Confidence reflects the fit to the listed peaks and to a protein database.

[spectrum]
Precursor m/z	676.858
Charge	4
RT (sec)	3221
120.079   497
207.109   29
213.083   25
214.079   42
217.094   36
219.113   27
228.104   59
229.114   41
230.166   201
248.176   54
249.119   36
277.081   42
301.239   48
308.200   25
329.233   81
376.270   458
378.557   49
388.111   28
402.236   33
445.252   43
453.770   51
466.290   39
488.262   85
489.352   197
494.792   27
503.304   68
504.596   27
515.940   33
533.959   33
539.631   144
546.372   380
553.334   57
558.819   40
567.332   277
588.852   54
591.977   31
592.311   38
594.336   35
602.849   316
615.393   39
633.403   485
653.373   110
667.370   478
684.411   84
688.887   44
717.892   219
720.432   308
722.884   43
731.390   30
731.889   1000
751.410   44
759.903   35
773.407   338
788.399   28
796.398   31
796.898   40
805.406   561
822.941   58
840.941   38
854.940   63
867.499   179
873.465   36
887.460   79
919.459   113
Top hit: [+229.1629]-VHGLRNVQAEEM[+15.9949]VEFSSGLK[+229.1629]
How sure: 99%
Competing matches: nothing close
Mods: a TMT 6/10/11-plex tag on the N-terminus, oxidation on M12 and a TMT 6/10/11-plex tag on K20 | Monoisotopic mass: 2703.4420 Da | Intensity explained: 77% | Bond coverage: 16 of 19 | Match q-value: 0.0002 | Source protein: ATP synthase F(1) complex subunit alpha, mitochondrial (Atp5f1a, Q03265) | Protein positions: 84-103 | Taxon: Mus musculus | Neutral mass: 2703.403 Da | Order taken from the database: G3-N6
Ions assigned: immonium F at 120.079; int VE at 229.114; intact tag at 230.166; int EM[+15.9949] at 277.081; a1 at 301.239; y4-H2O 2+ at 308.200; b1 at 329.233; y1 at 376.270; b8 3+ at 378.557; b9 3+ at 402.236; b10 3+ at 445.252; b6 2+ at 453.770; b2 at 466.290; b11 3+ at 488.262; y2 at 489.352; b7-NH3 2+ at 494.792; b7 2+ at 503.304; y3 at 546.372; b8-NH3 2+ at 558.819; b8 2+ at 567.332; b9-NH3 2+ at 594.336; b9 2+ at 602.849; y4-H2O at 615.393; y4 at 633.403; b10 2+ at 667.370; y5 at 720.432; b11-H2O 2+ at 722.884; b11 2+ at 731.889; b12-H2O 2+ at 796.398; b12-NH3 2+ at 796.898; b12 2+ at 805.406; b13 2+ at 854.940; y6 at 867.499; b14 2+ at 919.459

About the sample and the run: The sample was taken from Mus musculus. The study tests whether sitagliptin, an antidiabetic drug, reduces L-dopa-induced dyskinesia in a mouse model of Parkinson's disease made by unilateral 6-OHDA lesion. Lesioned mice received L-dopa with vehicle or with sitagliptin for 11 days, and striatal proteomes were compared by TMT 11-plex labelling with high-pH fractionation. Sample conditions: run type: fraction series; material: striatum; mixed conditions: vehicle + L-dopa and sitagliptin + L-dopa; fraction: fraction 05. Proteolysis: trypsin. Data were collected with HCD fragmentation on Orbitrap Exploris 240.